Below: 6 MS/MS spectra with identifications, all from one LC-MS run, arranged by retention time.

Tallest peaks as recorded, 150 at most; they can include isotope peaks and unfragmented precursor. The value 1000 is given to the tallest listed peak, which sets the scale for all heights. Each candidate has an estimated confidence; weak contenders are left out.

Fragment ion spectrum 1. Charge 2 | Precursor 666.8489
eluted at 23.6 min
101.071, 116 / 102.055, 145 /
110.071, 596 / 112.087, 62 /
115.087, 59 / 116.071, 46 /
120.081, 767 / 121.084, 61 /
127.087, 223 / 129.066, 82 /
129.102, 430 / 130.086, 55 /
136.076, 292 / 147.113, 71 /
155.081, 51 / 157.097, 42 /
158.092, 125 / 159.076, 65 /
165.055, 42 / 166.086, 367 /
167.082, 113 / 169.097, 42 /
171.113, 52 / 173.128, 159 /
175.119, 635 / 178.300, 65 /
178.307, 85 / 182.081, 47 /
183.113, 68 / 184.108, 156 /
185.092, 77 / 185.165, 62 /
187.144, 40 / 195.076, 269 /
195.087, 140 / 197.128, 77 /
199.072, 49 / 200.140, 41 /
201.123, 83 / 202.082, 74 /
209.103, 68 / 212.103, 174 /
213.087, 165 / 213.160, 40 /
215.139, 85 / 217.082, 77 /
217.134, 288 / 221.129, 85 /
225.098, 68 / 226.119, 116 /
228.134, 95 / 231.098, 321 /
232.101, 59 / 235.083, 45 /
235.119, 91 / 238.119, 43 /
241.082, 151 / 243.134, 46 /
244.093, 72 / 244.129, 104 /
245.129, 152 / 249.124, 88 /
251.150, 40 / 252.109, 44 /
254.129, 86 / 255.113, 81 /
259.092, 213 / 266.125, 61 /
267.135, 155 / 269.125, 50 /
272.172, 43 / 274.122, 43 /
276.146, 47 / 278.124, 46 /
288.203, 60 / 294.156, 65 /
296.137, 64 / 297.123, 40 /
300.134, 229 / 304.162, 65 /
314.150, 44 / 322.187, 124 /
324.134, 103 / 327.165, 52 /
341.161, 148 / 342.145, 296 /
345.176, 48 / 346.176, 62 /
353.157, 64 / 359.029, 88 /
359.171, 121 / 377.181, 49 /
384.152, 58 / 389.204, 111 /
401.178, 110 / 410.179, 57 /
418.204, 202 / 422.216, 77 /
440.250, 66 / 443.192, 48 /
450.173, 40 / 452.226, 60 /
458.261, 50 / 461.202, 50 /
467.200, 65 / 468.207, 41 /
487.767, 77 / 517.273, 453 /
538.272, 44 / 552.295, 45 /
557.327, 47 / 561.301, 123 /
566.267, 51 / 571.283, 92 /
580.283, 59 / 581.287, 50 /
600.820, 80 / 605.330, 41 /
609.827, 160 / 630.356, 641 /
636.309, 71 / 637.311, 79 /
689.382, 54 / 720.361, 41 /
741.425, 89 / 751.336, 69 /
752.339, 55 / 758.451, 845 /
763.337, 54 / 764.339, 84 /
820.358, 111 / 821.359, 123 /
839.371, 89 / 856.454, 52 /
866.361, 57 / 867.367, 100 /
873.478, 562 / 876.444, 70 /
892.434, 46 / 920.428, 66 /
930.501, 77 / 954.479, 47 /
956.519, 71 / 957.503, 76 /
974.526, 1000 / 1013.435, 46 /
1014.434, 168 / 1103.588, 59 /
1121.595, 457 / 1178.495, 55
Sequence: NPFTDKLVNER (99%)
Calculated monoisotopic mass: 1331.6834 Da; Cleavages seen: 10 of 10
Peak identities:
- 102.055: Imm-E
- 112.087: Imm-R-NH3
- 120.081: Imm-F
- 121.084: Imm-F isotope
- 158.092: y1-NH3
- 175.119: y1
- 184.108: a2
- 185.165: int(LV-CO)
- 195.076: b2-NH3
- 199.072: int(TD-H2O)
- 212.103: b2
- 213.160: int(LV)
- 217.082: int(TD)
- 217.134: int(PF-CO)
- 221.129: int(FT-CO)
- 244.093: int(NE)
- 244.129: int(DK)
- 245.129: int(PF)
- 249.124: int(FT)
- 304.162: y2
- 327.165: int(TDK-H2O)
- 341.161: b3-H2O
- 342.145: b3-NH3
- 345.176: int(TDK)
- 346.176: int(PFT)
- 359.171: b3
- 401.178: y3-NH3
- 418.204: y3
- 443.192: b4-NH3
- 458.261: int(TDKL)
- 461.202: int(PFTD)
- 487.767: y8++
- 517.273: y4
- 552.295: y9-H2O++
- 561.301: y9++
- 571.283: b10-NH3++
- 600.820: y10-H2O++
- 609.827: y10++
- 630.356: y5
- 741.425: y6-NH3
- 758.451: y6
- 856.454: y7-NH3
- 873.478: y7
- 956.519: y8-H2O
- 957.503: y8-NH3
- 974.526: y8
- 1103.588: y9-H2O
- 1121.595: y9

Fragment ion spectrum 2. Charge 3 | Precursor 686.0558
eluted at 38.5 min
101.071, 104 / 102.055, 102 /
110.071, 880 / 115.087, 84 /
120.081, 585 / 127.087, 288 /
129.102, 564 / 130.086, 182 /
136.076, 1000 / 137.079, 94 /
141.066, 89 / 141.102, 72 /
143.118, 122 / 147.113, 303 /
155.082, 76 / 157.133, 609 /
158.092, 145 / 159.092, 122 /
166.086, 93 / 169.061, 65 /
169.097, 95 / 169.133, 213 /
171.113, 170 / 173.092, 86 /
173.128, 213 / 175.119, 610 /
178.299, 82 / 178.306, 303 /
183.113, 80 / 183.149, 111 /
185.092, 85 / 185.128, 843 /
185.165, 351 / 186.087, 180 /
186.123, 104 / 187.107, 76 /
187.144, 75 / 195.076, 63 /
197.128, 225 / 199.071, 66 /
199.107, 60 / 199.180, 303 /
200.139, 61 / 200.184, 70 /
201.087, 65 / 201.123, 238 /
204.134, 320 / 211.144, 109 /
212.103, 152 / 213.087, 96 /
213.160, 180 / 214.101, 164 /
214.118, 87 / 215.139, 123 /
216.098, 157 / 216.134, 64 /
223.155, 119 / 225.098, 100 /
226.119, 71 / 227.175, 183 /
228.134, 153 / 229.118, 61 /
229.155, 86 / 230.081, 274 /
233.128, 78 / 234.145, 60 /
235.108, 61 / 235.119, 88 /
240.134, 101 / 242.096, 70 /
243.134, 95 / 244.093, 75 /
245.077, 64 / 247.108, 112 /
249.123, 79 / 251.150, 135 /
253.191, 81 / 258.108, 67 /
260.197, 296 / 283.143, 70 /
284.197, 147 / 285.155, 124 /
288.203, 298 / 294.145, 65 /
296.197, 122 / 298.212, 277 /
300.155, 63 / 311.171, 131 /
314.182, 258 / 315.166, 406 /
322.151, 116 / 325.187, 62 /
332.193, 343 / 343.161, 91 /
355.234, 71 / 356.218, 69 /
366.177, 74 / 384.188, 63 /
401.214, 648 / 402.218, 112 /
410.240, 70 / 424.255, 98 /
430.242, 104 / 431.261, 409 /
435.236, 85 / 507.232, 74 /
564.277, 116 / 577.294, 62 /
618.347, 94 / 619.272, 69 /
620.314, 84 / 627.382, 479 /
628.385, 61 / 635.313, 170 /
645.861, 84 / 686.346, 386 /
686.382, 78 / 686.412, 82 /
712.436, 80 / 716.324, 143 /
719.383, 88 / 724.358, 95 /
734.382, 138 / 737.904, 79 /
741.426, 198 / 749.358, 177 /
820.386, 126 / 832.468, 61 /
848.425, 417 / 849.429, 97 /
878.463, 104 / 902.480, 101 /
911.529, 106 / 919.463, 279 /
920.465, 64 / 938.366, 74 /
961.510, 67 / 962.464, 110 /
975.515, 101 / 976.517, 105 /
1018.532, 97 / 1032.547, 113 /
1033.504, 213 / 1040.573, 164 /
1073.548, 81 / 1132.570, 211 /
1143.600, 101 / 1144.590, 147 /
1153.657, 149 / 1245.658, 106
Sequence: LAIVANPSHLEAVNPVVQGK (99%)
Calculated monoisotopic mass: 2055.1477 Da; Cleavages seen: 13 of 19
Peak identities:
- 101.071: Imm-Q
- 102.055: Imm-E
- 110.071: Imm-H
- 129.102: y1-H2O
- 130.086: y1-NH3
- 147.113: y1
- 157.133: a2
- 185.128: b2
- 186.123: y2-H2O
- 187.107: y2-NH3
- 204.134: y2
- 216.134: y4++
- 284.197: int(AIV)
- 285.155: int(VAN)
- 296.197: int(PVV)
- 298.212: b3
- 300.155: int(EAV)
- 311.171: int(VNP)
- 314.182: y3-H2O
- 315.166: y3-NH3
- 322.151: int(PSH)
- 332.193: y3
- 355.234: int(AIVA)
- 410.240: int(VNPV)
- 424.255: int(PVVQ)
- 431.261: y4
- 435.236: int(PSHL)
- 564.277: int(PSHLE)
- 627.382: y6
- 628.385: y6 isotope
- 635.313: int(PSHLEA)
- 645.861: y12++
- 737.904: y14++
- 741.426: y7
- 911.529: y9
- 1040.573: y10
- 1153.657: y11

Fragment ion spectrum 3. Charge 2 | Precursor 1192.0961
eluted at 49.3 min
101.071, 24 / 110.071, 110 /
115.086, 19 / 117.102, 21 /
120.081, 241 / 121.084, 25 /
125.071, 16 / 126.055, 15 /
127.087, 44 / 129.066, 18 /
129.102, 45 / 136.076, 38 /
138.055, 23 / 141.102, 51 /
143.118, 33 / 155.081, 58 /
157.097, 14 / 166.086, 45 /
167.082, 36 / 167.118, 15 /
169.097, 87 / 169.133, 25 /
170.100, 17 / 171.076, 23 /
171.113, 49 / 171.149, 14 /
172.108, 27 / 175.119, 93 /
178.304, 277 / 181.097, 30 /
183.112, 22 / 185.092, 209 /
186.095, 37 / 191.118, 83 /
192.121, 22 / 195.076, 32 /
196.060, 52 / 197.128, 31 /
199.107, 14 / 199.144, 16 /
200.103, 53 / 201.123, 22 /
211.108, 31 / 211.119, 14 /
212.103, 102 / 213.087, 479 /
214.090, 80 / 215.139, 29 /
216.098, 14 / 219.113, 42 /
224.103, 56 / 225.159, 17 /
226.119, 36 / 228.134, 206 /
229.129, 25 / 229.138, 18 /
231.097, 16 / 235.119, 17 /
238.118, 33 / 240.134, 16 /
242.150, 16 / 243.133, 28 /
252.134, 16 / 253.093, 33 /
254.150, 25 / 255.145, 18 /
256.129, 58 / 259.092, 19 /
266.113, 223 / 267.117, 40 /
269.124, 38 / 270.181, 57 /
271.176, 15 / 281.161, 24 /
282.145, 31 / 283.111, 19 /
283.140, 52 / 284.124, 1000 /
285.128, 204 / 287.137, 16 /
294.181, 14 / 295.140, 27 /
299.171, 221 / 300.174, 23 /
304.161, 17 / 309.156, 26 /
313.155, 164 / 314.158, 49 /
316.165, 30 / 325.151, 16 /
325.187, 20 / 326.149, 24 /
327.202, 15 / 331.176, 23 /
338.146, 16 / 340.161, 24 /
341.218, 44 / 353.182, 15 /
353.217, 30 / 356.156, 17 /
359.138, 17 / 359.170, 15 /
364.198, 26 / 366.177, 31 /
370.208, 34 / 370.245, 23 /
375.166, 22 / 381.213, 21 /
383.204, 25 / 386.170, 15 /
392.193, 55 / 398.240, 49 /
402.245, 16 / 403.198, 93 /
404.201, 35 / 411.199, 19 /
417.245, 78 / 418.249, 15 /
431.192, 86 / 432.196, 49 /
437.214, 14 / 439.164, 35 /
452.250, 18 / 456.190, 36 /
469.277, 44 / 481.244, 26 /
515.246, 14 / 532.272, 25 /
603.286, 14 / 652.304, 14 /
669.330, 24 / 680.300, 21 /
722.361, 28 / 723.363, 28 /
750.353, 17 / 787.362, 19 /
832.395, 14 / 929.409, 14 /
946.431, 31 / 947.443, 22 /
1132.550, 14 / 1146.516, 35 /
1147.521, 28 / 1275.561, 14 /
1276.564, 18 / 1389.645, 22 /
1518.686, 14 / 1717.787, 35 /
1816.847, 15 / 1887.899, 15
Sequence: VQAVVAVAQELEAENYHDIER (95%)
Calculated monoisotopic mass: 2382.1816 Da; Cleavages seen: 12 of 20
Peak identities:
- 101.071: Imm-Q
- 110.071: Imm-H
- 136.076: Imm-Y
- 175.119: y1
- 211.108: b2-NH3
- 228.134: b2
- 229.138: b2 isotope
- 271.176: a3
- 281.161: b3-H2O
- 282.145: b3-NH3
- 287.137: y2-NH3
- 299.171: b3
- 300.174: b3 isotope
- 304.161: y2
- 370.245: a4
- 381.213: b4-NH3
- 398.240: b4
- 417.245: y3
- 418.249: y3 isotope
- 515.246: y4-NH3
- 532.272: y4
- 652.304: y5-NH3
- 669.330: y5
- 832.395: y6
- 929.409: y7-NH3
- 946.431: y7
- 947.443: y7 isotope
- 1146.516: y9
- 1147.521: y9 isotope
- 1275.561: y10
- 1276.564: y10 isotope

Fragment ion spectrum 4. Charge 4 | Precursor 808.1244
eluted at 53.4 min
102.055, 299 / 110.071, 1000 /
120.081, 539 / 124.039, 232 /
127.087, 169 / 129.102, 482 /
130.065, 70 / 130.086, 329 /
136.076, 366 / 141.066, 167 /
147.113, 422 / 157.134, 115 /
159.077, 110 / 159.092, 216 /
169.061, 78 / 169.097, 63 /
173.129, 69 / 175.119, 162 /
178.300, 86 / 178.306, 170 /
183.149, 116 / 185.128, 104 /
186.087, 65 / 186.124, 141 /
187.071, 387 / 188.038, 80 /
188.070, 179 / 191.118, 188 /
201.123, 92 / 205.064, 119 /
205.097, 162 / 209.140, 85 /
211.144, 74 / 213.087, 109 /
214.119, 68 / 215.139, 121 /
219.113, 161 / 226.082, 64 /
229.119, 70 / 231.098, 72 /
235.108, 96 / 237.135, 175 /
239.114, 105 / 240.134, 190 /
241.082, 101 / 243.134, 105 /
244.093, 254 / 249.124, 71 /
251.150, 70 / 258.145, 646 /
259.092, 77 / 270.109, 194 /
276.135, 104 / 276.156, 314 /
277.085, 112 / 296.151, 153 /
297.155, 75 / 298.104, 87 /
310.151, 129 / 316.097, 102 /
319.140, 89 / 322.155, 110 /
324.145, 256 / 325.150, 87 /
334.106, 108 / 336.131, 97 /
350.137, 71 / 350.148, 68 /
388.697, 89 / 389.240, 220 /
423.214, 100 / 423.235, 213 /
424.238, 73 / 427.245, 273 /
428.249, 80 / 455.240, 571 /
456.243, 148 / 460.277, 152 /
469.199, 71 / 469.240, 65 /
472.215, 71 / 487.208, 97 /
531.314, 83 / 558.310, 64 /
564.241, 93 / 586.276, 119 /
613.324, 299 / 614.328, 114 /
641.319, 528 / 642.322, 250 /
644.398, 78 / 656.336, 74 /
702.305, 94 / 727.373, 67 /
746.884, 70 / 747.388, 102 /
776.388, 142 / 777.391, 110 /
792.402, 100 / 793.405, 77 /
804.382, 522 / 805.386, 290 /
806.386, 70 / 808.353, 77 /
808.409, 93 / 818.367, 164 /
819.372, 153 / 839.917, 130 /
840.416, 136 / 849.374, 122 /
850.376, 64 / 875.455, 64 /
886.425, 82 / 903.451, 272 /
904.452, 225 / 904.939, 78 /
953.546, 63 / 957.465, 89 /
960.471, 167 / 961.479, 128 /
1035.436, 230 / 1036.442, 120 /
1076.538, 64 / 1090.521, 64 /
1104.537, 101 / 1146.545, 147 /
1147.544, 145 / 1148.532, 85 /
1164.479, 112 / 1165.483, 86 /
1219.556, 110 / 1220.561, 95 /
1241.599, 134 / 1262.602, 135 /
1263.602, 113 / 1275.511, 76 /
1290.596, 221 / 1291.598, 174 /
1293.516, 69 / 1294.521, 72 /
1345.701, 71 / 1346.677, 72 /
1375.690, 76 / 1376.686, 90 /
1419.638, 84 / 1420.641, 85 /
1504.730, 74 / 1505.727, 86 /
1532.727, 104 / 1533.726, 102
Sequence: AFVHWYVGEGM[+15.9949]EEGEFTEAREDLAALEK (99%)
Calculated monoisotopic mass: 3228.4710 Da; Cleavages seen: 17 of 27
Peak identities:
- 102.055: Imm-E
- 110.071: Imm-H
- 120.081: Imm-F
- 129.102: y1-H2O
- 130.086: y1-NH3
- 136.076: Imm-Y
- 147.113: y1
- 159.092: Imm-W
- 191.118: a2
- 219.113: b2
- 226.082: int(GEG-H2O)
- 244.093: int(GEG)
- 258.145: y2-H2O
- 276.156: y2
- 316.097: int(EGM[+15.9949]-H2O)
- 334.106: int(EGM[+15.9949])
- 389.240: y3
- 423.214: int(VHW)
- 427.245: a4
- 428.249: a4 isotope
- 455.240: b4
- 456.243: b4 isotope
- 460.277: y4
- 472.215: int(ARED)
- 487.208: int(HWY)
- 531.314: y5
- 558.310: y10++
- 586.276: int(VHWY)
- 613.324: a5
- 614.328: a5 isotope
- 641.319: b5
- 642.322: b5 isotope
- 644.398: y6
- 746.884: y13++
- 747.388: y13++ isotope
- 776.388: a6
- 777.391: a6 isotope
- 804.382: b6
- 805.386: b6 isotope
- 806.386: b6 2nd isotope
- 839.917: y15++
- 840.416: y15++ isotope
- 875.455: a7
- 903.451: b7
- 904.452: b7 isotope
- 960.471: b8
- 961.479: b8 isotope
- 1146.545: b10
- 1147.544: b10 isotope
- 1345.701: y12

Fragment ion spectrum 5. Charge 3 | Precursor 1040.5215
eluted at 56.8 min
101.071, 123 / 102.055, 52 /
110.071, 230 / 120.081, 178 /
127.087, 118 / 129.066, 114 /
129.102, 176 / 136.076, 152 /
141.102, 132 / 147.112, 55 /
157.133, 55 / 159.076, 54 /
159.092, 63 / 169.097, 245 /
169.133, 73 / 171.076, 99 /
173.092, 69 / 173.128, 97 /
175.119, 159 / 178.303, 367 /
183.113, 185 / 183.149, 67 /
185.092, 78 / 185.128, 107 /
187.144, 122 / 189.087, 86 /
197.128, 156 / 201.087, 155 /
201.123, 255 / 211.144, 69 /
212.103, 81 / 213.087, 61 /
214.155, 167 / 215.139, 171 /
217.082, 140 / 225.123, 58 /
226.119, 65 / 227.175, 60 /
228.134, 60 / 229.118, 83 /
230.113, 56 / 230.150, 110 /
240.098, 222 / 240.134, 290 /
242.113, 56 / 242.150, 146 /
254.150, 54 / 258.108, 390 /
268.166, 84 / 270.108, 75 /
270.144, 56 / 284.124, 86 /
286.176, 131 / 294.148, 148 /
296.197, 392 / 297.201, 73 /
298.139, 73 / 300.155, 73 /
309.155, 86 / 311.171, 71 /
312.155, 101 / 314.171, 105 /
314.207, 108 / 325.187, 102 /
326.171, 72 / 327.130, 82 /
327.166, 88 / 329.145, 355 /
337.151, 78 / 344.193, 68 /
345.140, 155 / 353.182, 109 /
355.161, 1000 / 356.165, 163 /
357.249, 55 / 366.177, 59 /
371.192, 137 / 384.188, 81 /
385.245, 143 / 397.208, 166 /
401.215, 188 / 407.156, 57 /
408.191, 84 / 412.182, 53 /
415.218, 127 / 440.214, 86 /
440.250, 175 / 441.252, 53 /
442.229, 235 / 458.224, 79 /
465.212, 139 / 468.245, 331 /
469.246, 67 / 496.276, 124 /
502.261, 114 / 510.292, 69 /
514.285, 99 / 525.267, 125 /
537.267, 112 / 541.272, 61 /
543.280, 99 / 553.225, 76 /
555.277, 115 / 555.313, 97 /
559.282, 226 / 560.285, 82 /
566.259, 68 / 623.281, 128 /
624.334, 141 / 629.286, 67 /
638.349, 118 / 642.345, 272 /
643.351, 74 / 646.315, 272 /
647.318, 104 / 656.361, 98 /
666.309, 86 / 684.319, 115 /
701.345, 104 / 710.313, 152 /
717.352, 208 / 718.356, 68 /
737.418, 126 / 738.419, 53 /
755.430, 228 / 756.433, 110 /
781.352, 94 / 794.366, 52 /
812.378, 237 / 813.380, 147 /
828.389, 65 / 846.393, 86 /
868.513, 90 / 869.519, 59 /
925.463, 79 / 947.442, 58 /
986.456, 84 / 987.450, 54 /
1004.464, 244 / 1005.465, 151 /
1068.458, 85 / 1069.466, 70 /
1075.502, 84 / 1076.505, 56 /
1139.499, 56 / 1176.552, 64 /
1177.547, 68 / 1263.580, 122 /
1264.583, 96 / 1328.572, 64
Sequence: VTLAEQIIPAADLSEQISTAGTEASGTGNM[+15.9949]K (90%)
Calculated monoisotopic mass: 3118.5340 Da; Cleavages seen: 17 of 30
Peak identities:
- 101.071: Imm-Q
- 102.055: Imm-E
- 129.102: y1-H2O
- 147.112: y1
- 173.128: a2
- 183.113: b2-H2O
- 201.123: b2
- 212.103: int(TAG-H2O)
- 230.113: int(TAG)
- 230.150: y2-CH4SO
- 240.134: int(PAA)
- 258.108: int(AAD)
- 268.166: int(TLA-H2O)
- 286.176: int(TLA)
- 294.148: y2
- 296.197: b3-H2O
- 297.201: b3-H2O isotope
- 300.155: int(ADL)
- 314.171: int(LAE)
- 314.207: b3
- 327.130: int(SEQ-H2O)
- 329.145: int(AEQ)
- 344.193: y3-CH4SO
- 345.140: int(SEQ)
- 353.182: int(EQI-H2O)
- 355.161: int(PAAD)
- 356.165: int(PAAD) isotope
- 357.249: a4
- 371.192: int(EQI)
- 385.245: b4
- 401.215: y4-CH4SO
- 408.191: y3
- 415.218: int(TLAE)
- 442.229: int(LAEQ)
- 458.224: int(LSEQ)
- 465.212: y4
- 468.245: int(PAADL)
- 469.246: int(PAADL) isotope
- 496.276: b5-H2O
- 502.261: y5-CH4SO
- 514.285: b5
- 555.277: int(PAADLS)
- 559.282: y6-CH4SO
- 560.285: y6-CH4SO isotope
- 566.259: y5
- 623.281: y6
- 624.334: b6-H2O
- 642.345: b6
- 643.351: b6 isotope
- 646.315: y7-CH4SO
- 647.318: y7-CH4SO isotope
- 710.313: y7
- 717.352: y8-CH4SO
- 718.356: y8-CH4SO isotope
- 737.418: b7-H2O
- 738.419: b7-H2O isotope
- 755.430: b7
- 756.433: b7 isotope
- 781.352: y8
- 846.393: y9-CH4SO
- 868.513: b8
- 869.519: b8 isotope
- 947.442: y10-CH4SO
- 1004.464: y11-CH4SO
- 1005.465: y11-CH4SO isotope
- 1068.458: y11
- 1069.466: y11 isotope
- 1075.502: y12-CH4SO
- 1076.505: y12-CH4SO isotope
- 1139.499: y12
- 1176.552: y13-CH4SO
- 1177.547: y13-CH4SO isotope
- 1263.580: y14-CH4SO
- 1264.583: y14-CH4SO isotope

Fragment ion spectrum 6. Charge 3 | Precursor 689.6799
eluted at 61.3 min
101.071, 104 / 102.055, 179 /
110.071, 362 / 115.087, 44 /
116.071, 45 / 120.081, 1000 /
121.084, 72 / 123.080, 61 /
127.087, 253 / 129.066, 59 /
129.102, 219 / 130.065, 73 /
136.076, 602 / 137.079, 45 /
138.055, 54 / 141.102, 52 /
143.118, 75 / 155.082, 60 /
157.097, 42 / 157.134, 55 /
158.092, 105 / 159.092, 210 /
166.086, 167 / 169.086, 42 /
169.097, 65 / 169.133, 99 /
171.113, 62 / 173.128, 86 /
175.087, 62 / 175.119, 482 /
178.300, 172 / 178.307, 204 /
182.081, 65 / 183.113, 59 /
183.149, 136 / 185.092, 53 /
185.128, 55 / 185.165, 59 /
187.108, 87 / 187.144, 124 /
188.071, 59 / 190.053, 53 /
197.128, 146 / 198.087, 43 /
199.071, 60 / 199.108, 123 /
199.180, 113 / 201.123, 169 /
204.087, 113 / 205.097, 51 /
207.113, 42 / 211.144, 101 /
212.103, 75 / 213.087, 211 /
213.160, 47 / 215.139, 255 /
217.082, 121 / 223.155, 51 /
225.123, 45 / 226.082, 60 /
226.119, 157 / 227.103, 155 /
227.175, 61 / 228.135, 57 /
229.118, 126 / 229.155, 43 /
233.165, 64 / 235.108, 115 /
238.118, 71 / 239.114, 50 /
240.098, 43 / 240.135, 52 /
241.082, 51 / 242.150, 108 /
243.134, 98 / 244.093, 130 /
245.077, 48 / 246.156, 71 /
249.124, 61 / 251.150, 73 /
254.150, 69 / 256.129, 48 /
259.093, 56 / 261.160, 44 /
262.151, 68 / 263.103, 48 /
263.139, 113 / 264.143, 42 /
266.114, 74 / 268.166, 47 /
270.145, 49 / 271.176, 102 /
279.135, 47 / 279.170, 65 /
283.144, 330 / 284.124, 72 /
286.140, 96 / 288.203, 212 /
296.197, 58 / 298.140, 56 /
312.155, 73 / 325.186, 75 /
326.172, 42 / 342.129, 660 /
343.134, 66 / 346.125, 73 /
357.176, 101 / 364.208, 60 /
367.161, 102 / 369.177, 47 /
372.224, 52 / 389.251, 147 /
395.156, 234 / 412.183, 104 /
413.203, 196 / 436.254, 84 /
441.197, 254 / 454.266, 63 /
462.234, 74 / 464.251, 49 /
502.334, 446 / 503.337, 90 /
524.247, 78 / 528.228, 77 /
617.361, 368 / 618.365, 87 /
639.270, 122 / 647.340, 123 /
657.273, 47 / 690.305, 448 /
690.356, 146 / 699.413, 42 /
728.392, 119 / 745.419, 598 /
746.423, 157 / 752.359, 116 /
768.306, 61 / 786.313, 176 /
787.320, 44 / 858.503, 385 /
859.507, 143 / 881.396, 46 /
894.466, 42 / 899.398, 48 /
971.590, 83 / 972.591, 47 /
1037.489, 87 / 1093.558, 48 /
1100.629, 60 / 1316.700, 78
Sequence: FYPEDVSEEIIQDITLR (99%)
Calculated monoisotopic mass: 2066.0208 Da; Cleavages seen: 10 of 16
Peak identities:
- 101.071: Imm-Q
- 102.055: Imm-E
- 120.081: Imm-F
- 121.084: Imm-F isotope
- 136.076: Imm-Y
- 137.079: Imm-Y isotope
- 158.092: y1-NH3
- 175.119: y1
- 271.176: y2-NH3
- 283.144: a2
- 288.203: y2
- 342.129: int(PED)
- 343.134: int(PED) isotope
- 346.125: int(SEE)
- 357.176: int(IQD)
- 364.208: y6-H2O++
- 372.224: y3-NH3
- 389.251: y3
- 441.197: int(PEDV)
- 502.334: y4
- 503.337: y4 isotope
- 528.228: int(PEDVS)
- 617.361: y5
- 618.365: y5 isotope
- 657.273: int(PEDVSE)
- 728.392: y6-NH3
- 745.419: y6
- 746.423: y6 isotope
- 858.503: y7
- 859.507: y7 isotope
- 971.590: y8
- 972.591: y8 isotope
- 1100.629: y9
- 1316.700: y11

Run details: The biological material was derived from Scylla paramamosain. Proteins were cut into peptides with trypsin. Precursors were fragmented using HCD; instrument: Orbitrap Fusion Lumos.